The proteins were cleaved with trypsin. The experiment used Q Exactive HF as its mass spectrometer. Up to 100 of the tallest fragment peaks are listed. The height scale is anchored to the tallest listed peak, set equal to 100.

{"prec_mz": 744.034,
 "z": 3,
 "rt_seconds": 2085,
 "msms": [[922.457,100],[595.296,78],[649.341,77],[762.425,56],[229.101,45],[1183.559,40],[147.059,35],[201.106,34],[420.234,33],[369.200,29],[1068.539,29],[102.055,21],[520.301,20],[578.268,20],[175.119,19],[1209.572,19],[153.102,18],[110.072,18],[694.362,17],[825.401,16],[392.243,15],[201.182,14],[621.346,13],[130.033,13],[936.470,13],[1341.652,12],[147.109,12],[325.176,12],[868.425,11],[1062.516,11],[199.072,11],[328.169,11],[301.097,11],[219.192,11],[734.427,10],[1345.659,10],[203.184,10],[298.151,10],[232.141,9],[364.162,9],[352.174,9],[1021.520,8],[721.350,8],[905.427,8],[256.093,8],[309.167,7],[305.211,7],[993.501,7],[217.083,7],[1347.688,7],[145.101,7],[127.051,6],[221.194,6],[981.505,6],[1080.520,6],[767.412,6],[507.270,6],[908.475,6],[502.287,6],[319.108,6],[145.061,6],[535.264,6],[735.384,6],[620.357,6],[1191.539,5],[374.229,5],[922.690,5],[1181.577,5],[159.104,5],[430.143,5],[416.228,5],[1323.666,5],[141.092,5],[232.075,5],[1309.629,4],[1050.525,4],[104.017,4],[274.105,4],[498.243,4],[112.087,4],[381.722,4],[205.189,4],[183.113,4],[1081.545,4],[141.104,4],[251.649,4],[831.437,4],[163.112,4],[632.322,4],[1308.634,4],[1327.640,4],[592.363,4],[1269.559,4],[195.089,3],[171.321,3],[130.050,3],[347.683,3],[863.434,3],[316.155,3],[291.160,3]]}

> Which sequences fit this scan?
(itraq8)-SQELC(pam)GSEVPMVPEHGR
P(correct): 0.90

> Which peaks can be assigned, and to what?
imm. E (102.055); imm. H (110.072); imm. R-NH3 (112.087); int GS-H2O (127.051); int GS (145.061); y1 (175.119); int HG (195.089); int SE-H2O (199.072); int PM-CO (201.106); int SE (217.083); int PM (229.101); int C(pam)G (232.075); y2 (232.141); int GSE-H2O (256.093); int GSE (274.105); y5^2 (298.151); int C(pam)GS-H2O (301.097); cleaved tag (305.211); int C(pam)GS (319.108); int VPM (328.169); y6^2 (347.683); y3-NH3 (352.174); int PEH (364.162); y3 (369.200); b1 (392.243); y4 (498.243); b2-H2O (502.287); b2 (520.301); y5-NH3 (578.268); y5 (595.296); a3 (621.346); b3-NH3 (632.322); b3 (649.341); y6 (694.362); b4 (762.425); y7 (825.401); y8-NH3 (905.427); a5 (908.475); y8 (922.457); b5 (936.470); b6 (993.501); y9 (1021.520); b7-H2O (1062.516); b7 (1080.520); a8 (1181.577); b8-H2O (1191.539); b8 (1209.572); b9 (1308.634); b9 13C (1309.629)

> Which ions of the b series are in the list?
b1, b2, b3, b4, b5, b6, b7, b8 and b9.